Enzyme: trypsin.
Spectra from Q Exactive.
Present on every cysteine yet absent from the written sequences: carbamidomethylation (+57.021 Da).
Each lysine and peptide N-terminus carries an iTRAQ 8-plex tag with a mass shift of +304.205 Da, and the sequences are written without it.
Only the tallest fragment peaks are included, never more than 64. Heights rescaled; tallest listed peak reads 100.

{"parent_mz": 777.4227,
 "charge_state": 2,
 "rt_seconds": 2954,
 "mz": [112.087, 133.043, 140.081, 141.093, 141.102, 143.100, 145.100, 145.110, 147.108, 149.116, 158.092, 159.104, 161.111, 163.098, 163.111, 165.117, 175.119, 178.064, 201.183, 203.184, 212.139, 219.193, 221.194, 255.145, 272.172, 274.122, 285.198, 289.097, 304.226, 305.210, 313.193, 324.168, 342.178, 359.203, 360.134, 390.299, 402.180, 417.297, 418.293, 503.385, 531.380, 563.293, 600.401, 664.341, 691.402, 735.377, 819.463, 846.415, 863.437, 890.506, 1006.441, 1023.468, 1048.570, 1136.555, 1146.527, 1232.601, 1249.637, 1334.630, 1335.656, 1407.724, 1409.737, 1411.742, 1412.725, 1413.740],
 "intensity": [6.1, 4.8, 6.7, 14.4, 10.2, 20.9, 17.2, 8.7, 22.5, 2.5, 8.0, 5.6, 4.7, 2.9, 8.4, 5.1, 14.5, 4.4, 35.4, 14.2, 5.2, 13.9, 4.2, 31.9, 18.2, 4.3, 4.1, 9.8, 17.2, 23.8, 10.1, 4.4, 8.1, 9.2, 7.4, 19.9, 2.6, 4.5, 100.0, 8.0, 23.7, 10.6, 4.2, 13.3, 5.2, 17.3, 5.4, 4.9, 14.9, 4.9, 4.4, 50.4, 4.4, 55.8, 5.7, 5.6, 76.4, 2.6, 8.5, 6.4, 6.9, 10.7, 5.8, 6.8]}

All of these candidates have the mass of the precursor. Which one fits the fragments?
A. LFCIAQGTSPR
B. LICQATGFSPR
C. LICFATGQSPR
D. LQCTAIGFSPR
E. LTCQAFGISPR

B, peptide LICQATGFSPR.

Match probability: 99%
Assigned peaks: [(418.293, "b1"), (1136.555, "y10"), (1023.468, "y9"), (255.145, "y2-NH3"), (305.210, "cleaved tag"), (531.380, "b2"), (390.299, "a1"), (272.172, "y2"), (735.377, "y7"), (863.437, "y8"), (175.119, "y1"), (664.341, "y6"), (563.293, "y5"), (289.097, "int(CQ)"), (359.203, "y3"), (342.178, "y3-NH3"), (158.092, "y1-NH3"), (503.385, "a2"), (360.134, "int(CQA)"), (112.087, "imm R-NH3"), (819.463, "b4"), (890.506, "b5"), (846.415, "y8-NH3"), (133.043, "imm C(cam)"), (1048.570, "b7"), (1006.441, "y9-NH3"), (274.122, "int(IC)"), (402.180, "int(ICQ)")]